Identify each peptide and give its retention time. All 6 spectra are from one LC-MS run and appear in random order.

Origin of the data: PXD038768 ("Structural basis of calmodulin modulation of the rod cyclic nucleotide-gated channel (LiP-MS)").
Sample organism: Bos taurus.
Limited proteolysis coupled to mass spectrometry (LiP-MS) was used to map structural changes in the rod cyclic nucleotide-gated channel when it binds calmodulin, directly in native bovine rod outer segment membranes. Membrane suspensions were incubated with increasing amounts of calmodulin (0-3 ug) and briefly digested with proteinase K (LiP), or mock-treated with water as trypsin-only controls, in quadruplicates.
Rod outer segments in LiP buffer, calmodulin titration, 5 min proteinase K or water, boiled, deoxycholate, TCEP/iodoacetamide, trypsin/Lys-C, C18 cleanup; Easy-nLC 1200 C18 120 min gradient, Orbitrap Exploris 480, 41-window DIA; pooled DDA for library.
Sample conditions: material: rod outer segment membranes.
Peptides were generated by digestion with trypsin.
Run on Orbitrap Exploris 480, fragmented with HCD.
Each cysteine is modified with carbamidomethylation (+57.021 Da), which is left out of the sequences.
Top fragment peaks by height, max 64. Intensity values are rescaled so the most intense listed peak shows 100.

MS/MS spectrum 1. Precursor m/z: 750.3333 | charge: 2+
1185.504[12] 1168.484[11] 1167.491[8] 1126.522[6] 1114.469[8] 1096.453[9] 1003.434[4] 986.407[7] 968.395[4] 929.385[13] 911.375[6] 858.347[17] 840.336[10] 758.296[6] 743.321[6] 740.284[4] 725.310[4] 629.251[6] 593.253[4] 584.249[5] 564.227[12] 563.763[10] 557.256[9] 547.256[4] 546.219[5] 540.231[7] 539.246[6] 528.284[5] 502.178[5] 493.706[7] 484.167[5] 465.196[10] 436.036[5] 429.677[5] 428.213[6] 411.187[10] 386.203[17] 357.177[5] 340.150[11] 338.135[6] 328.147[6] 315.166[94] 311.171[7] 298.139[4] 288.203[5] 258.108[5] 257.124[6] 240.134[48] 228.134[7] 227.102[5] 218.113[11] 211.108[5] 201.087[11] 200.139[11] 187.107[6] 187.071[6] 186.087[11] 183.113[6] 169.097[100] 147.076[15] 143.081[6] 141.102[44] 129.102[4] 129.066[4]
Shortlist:
1. QVEAEGEDAGQAPAAG - 99%
Fragment assignments: 129.066 y2-H2O; 141.102 int(AP-CO); 143.081 int(AA); 147.076 y2; 169.097 int(AP); 186.087 int(GQ); 187.071 int(EG); 200.139 a2; 201.087 int(EA); 211.108 b2-NH3; 218.113 y3; 228.134 b2; 240.134 int(APA); 257.124 int(AGQ); 258.108 int(AEG); 311.171 int(APAA); 315.166 y4; 340.150 b3-NH3; 357.177 b3; 386.203 y5; 411.187 b4-NH3; 428.213 b4; 539.246 b5-H2O; 540.231 b5-NH3; 557.256 b5; 725.310 b7-H2O; 743.321 b7; 840.336 b8-H2O; 858.347 b8; 911.375 b9-H2O; 929.385 b9; 968.395 b10-H2O; 986.407 b10; 1096.453 b11-H2O; 1114.469 b11; 1167.491 b12-H2O; 1168.484 b12-NH3; 1185.504 b12
Recorded at 33.4 min

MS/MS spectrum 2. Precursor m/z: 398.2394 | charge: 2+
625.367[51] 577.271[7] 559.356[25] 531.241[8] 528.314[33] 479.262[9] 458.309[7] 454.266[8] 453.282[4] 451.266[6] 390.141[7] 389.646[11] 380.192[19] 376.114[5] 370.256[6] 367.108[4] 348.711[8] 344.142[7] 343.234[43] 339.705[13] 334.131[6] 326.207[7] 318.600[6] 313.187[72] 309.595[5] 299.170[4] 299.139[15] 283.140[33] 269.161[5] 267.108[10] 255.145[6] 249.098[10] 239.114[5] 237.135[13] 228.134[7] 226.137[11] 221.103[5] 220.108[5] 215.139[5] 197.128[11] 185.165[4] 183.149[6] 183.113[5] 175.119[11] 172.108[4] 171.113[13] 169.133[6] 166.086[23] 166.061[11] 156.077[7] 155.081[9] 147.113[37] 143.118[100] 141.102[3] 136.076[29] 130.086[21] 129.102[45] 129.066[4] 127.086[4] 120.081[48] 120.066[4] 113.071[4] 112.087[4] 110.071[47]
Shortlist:
1. GLPGQPVK - 95%
Fragment assignments: 129.102 y1-H2O; 130.086 y1-NH3; 143.118 a2; 147.113 y1; 171.113 b2; 283.140 int(PGQ); 313.187 y6++; 326.207 y3-NH3; 343.234 y3; 380.192 int(PGQP); 453.282 y4-H2O; 454.266 y4-NH3; 479.262 int(PGQPV); 528.314 y5; 625.367 y6
Recorded at 34.4 min

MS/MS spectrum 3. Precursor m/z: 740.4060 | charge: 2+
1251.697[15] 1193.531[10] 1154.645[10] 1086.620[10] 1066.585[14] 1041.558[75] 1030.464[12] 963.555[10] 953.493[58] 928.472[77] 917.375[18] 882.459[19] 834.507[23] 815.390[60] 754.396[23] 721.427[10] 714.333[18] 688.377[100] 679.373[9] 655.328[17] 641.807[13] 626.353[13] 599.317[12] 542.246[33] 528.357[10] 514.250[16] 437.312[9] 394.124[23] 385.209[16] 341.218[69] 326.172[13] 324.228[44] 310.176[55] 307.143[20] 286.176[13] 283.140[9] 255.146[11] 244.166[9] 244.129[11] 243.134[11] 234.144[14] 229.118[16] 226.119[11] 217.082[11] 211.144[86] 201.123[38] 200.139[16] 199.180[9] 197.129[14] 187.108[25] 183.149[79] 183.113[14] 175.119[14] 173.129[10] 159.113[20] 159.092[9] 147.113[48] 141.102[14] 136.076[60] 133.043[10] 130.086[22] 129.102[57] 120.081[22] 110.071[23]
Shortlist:
1. EVPIIITDSGNPPK - 98%
Fragment assignments: 129.102 y1-H2O; 130.086 y1-NH3; 147.113 y1; 201.123 a2; 229.118 b2; 244.166 y2; 324.228 int(PII); 326.172 b3; 341.218 y3; 437.312 int(PIII); 599.317 y6; 626.353 y12++; 714.333 y7; 815.390 y8; 928.472 y9; 1041.558 y10; 1154.645 y11; 1251.697 y12
Recorded at 76.3 min

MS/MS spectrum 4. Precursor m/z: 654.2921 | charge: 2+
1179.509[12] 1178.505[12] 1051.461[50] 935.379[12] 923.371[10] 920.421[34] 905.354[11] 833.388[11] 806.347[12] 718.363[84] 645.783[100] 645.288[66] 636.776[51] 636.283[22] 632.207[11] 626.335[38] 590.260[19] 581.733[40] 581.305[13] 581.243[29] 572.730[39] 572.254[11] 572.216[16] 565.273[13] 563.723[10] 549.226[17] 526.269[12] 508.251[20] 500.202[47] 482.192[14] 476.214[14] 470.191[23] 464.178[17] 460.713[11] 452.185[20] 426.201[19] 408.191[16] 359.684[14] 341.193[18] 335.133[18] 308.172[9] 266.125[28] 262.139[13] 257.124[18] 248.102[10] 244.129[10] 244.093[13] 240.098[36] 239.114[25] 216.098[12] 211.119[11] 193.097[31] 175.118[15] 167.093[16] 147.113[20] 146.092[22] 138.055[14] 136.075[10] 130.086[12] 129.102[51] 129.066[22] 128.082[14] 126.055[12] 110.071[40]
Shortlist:
1. QQMSDHRYDK - 99%
Fragment assignments: 110.071 immonium H; 129.102 y1-H2O; 130.086 y1-NH3; 136.075 immonium Y; 147.113 y1; 239.114 b2-H2O; 240.098 b2-NH3; 244.129 y2-H2O; 257.124 b2; 262.139 y2; 359.684 y5++; 408.191 y6-H2O++; 460.713 y7++; 572.216 b5-H2O; 572.254 int(DHRY); 572.730 b9-NH3++; 581.243 b9++; 581.305 y4; 590.260 y9++; 645.288 p-H2O++; 645.783 p-NH3++; 718.363 y5; 833.388 y6; 920.421 y7; 1051.461 y8; 1179.509 y9
Recorded at 13.1 min

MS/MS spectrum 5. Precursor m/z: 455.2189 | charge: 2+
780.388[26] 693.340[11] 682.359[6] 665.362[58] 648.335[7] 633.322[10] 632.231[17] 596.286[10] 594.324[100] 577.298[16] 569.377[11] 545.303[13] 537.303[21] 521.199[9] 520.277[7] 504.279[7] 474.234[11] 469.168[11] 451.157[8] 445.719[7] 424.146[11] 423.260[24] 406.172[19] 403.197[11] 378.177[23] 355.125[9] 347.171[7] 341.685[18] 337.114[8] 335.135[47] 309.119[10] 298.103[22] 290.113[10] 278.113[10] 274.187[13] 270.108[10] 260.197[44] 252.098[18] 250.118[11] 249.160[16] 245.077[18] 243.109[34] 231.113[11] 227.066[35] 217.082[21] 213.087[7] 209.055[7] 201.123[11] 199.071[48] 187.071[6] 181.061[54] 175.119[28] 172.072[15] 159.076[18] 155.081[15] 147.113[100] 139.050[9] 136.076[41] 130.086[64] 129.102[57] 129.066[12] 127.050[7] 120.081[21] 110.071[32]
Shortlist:
1. EDAGNYIK - 99%
Fragment assignments: 129.066 int(AG); 129.102 y1-H2O; 130.086 y1-NH3; 136.076 immonium Y; 147.113 y1; 159.076 int(DA-CO); 172.072 int(GN); 187.071 int(DA); 217.082 a2; 227.066 b2-H2O; 243.109 int(AGN); 245.077 b2; 250.118 int(NY-CO); 260.197 y2; 278.113 int(NY); 298.103 b3-H2O; 335.135 int(GNY); 355.125 b4-H2O; 406.172 int(AGNY); 423.260 y3; 469.168 b5-H2O; 520.277 y4-NH3; 537.303 y4; 577.298 y5-NH3; 594.324 y5; 632.231 b6-H2O; 648.335 y6-NH3; 665.362 y6; 780.388 y7
Recorded at 31.4 min

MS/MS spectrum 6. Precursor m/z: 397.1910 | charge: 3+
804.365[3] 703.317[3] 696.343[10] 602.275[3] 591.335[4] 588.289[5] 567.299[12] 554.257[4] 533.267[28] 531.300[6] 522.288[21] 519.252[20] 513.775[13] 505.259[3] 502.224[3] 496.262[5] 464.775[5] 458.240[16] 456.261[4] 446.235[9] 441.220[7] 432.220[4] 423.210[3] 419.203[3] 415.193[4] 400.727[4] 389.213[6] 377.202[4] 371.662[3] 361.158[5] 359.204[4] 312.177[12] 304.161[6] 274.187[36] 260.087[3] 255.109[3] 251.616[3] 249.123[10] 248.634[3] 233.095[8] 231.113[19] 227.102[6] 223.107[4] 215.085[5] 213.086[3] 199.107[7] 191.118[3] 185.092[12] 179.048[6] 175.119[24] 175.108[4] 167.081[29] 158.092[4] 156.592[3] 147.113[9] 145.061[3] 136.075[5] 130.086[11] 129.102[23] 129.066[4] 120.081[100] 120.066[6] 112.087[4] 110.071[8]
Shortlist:
1. KEQTDFEHR - 99%
Fragment assignments: 110.071 immonium H; 112.087 immonium R-NH3; 120.081 immonium F; 156.592 y2++; 158.092 y1-NH3; 175.119 y1; 185.092 b3-NH3++; 312.177 y2; 423.210 y3-H2O; 441.220 y3; 588.289 y4; 602.275 b5; 703.317 y5; 804.365 y6
Recorded at 15.8 min